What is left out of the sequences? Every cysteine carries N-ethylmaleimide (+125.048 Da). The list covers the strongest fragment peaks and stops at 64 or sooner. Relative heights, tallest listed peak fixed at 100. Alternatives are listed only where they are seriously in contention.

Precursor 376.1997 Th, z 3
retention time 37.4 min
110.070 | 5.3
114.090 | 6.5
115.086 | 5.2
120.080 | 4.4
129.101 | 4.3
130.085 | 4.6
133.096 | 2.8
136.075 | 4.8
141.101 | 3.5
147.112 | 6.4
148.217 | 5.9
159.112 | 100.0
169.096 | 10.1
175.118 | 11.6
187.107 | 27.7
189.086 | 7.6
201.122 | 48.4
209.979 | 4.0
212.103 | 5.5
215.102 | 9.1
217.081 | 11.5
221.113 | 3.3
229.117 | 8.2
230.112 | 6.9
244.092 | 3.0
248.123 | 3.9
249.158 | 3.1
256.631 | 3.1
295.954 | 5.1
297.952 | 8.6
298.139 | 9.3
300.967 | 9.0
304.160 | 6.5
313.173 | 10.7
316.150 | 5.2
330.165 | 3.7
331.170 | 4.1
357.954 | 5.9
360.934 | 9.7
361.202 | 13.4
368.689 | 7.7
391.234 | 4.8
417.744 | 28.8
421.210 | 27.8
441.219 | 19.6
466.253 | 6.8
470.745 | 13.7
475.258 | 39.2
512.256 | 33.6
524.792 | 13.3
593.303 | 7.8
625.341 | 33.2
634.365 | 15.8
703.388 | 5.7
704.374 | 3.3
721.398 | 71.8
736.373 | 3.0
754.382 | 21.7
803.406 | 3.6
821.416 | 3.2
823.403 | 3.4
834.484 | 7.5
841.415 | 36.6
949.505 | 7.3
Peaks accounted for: Imm-H 110.070, a2 159.112, b2-H2O 169.096, y1 175.118, b2 187.107, int. SE-CO 189.086, int. SE 217.081, y3^2 221.113, y4^2 256.631, int. VSE-H2O 298.139, y2 304.160, y5^2 313.173, int. VSE 316.150, int. SEL 330.165, y6-H2O^2 368.689, y7^2 421.210, y3 441.219, y8^2 470.745, y4 512.256, y5 625.341, y6-H2O 736.373, y6 754.382, y7-H2O 823.403, y7 841.415
Putative IDs:
  SVVSELAHER | secure, 99%
Formula: C47H79N15O17; Calculated monoisotopic mass: 1125.5778 Da; Error: -0.5 ppm; Explained intensity: 50%; Bonds covered: 8 of 9; Taxon: Rhodotorula toruloides; Precursor neutral mass: 1125.577 Da

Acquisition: Species listed for the study: Yarrowia lipolytica and Rhodotorula toruloides. The sample: strain: IFO0880; material: cells; method: label-free data-dependent acquisition, Orbitrap Fusion Lumos. The digest was prepared with trypsin. Method used for fragmentation: HCD.